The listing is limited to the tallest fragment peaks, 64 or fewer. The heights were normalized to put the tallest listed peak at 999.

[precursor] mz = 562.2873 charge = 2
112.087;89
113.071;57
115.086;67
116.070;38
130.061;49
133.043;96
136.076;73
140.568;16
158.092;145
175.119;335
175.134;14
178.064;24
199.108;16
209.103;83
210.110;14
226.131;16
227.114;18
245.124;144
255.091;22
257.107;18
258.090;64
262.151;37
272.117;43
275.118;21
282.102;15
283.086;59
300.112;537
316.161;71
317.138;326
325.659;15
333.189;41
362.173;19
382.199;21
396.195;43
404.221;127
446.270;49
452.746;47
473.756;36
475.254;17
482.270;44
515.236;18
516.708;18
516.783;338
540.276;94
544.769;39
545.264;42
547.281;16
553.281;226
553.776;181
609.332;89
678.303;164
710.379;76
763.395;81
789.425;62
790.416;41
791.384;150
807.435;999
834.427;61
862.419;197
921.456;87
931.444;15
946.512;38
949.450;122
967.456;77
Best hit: C[Carbamidomethyl]RPTYLASR
Reliability: almost certain
Elemental formula: C47H78N16O14S; Error: -0.3 ppm; Intensity explained: 77%; Cleavages seen: 8 of 8; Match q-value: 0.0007; Precursor neutral mass: 1122.560 Da; Order not shown by the fragments: none
Assigned peaks: 112.087 [immonium R-NH3], 133.043 [a1], 136.076 [immonium Y], 158.092 [y1-NH3], 175.119 [y1], 199.108 [PT internal], 245.124 [y2-NH3], 262.151 [y2], 300.112 [b2-NH3], 316.161 [y3-NH3], 317.138 [b2], 333.189 [y3], 396.195 [b6++], 404.221 [y7++], 446.270 [y4], 473.756 [y8-NH3++], 475.254 [PTYL internal], 482.270 [y8++], 515.236 [b4], 553.281 [prec-H2O++], 553.776 [prec-NH3++], 609.332 [y5], 678.303 [b5], 710.379 [y6], 789.425 [y7-H2O], 790.416 [y7-NH3], 791.384 [b6], 807.435 [y7], 834.427 [a7], 862.419 [b7], 921.456 [a8], 931.444 [b8-H2O], 946.512 [y8-NH3], 949.450 [b8]

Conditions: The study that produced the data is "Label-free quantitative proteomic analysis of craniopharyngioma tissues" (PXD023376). Origin (species): Homo sapiens. Frozen tumor tissue digested with trypsin; label-free nanoLC-MS/MS on Ultimate 3000 RSLC with EASY-Spray C18 50 cm column coupled to Q Exactive Plus, data-dependent top-15 HCD acquisition. Enzymatic digestion was performed using trypsin. Which instrument and fragmentation? Q Exactive Plus and HCD.